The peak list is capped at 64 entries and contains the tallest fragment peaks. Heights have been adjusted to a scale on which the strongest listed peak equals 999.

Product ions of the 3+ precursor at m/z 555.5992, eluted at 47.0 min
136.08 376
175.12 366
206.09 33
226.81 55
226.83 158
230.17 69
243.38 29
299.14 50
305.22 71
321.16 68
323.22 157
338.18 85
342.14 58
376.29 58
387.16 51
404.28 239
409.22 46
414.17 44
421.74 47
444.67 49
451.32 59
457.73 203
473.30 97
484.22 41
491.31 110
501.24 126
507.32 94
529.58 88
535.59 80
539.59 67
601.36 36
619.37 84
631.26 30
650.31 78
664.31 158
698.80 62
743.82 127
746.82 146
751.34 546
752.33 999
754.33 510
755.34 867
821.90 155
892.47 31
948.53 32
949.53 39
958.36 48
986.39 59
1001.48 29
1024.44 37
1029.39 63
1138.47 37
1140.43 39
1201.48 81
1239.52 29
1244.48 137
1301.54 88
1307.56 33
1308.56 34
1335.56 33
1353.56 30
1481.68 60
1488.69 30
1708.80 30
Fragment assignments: 175.12 -> y(1)+ +R, 338.18 -> y(2)+ +Y, 501.24 -> y(3)+ +Y, 664.31 -> y(4)+ +Y, 751.34 -> y(5)+ +S, 631.26 -> y(10)++, 404.28 -> b(1)+ +(+304.21)-V, 491.31 -> b(2)+ +S, 619.37 -> b(3)+ +Q, 1001.48 -> b(7)+, 321.16 -> y(2)-NH3+, 484.22 -> y(3)-NH3+, 958.36 -> y(7)-NH3+, 1029.39 -> y(8)-NH3+, 1244.48 -> y(10)-NH3+, 473.30 -> b(2)-H2O+, 601.36 -> b(3)-H2O+, 376.29 -> a(1)+, 414.17 -> int(SYY), 136.08 -> imm. Y, 305.22 -> whole tag
Proposed sequence: (+304.21)-VSQASDSYYYR with a sodium ion in place of a proton (+21.982 Da) (unlocalised), 0.90

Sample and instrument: Proteins were digested with trypsin. For these measurements the instrument was Orbitrap Fusion Lumos.